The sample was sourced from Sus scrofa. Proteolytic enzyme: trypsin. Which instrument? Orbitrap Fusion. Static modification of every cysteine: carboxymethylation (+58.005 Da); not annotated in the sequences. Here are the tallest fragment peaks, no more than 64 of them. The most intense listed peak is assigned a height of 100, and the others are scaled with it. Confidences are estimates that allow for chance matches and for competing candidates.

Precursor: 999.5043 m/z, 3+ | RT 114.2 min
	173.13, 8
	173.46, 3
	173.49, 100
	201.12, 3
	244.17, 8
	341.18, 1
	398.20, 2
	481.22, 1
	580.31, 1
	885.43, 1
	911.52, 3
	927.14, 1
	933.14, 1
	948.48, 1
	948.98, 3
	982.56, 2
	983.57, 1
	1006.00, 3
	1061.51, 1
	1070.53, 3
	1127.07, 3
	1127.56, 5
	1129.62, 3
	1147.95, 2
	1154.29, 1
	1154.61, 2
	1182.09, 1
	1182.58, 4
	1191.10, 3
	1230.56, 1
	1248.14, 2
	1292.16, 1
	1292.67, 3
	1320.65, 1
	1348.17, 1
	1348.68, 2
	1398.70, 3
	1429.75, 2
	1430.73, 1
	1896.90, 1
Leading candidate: TVTGGSIQIEN(deam)GYFVHYFAPEGLSAIPK
Probability: 70%
Measured neutral mass: 2995.491 Da
Ion assignments:
- y2+, 244.17
- y9+, 911.52
- y10+, 982.56
- y11+, 1129.62
- y12+, 1292.67
- y13+, 1429.75
- y17++, 948.48
- y18++, 1006.00
- y19++, 1070.53
- y20++, 1127.07
- y21++, 1191.10
- y25++, 1348.17
- y26++, 1398.70
- b2+, 201.12
- b25++, 1320.65
- y19-H2O++, 1061.51
- y21-H2O++, 1182.09
- y21-NH3++, 1182.58
- b4-H2O+, 341.18
- b5-H2O+, 398.20
- a2+, 173.13
- y17++ iso1, 948.98
- y20++ iso1, 1127.56
- y25++ iso1, 1348.68